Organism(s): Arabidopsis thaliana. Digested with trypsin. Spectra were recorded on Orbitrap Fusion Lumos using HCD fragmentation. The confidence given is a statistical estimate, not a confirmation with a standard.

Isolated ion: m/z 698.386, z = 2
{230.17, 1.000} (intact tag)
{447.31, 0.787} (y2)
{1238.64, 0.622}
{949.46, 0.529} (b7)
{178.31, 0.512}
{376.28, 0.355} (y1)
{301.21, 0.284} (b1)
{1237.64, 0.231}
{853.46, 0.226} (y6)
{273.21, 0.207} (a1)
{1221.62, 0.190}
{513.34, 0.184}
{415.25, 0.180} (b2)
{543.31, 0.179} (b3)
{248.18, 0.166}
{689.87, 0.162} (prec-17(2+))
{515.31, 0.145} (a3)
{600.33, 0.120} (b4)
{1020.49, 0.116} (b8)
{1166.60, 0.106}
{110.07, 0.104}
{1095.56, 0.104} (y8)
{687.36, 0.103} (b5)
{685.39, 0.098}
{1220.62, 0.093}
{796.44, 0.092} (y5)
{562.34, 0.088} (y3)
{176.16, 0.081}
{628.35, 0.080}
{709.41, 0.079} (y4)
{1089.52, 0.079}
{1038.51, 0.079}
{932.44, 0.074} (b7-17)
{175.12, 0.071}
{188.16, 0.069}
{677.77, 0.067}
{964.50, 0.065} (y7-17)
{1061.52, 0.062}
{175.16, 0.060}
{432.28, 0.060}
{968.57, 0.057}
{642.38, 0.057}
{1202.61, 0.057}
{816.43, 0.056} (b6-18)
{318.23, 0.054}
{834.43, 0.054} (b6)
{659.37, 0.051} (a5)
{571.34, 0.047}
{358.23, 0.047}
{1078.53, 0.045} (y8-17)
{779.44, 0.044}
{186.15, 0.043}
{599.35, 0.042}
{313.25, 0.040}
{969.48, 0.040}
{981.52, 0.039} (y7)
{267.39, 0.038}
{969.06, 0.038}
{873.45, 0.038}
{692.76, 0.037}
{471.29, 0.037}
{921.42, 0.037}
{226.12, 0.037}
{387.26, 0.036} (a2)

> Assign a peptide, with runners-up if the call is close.
[+229.1629]-ANQGSFDAK[+229.1629]
How sure: firm, 99%

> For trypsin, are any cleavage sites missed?
Missed sites: 0.

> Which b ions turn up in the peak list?
b1, b2, b3, b4, b5, b6, b7 and b8.

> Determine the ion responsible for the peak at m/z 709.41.
m/z 709.41 is due to y4, that is, the last 4 residues (FDAK), charge 1+.

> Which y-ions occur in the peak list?
y1, y2, y3, y4, y5, y6, y7 and y8.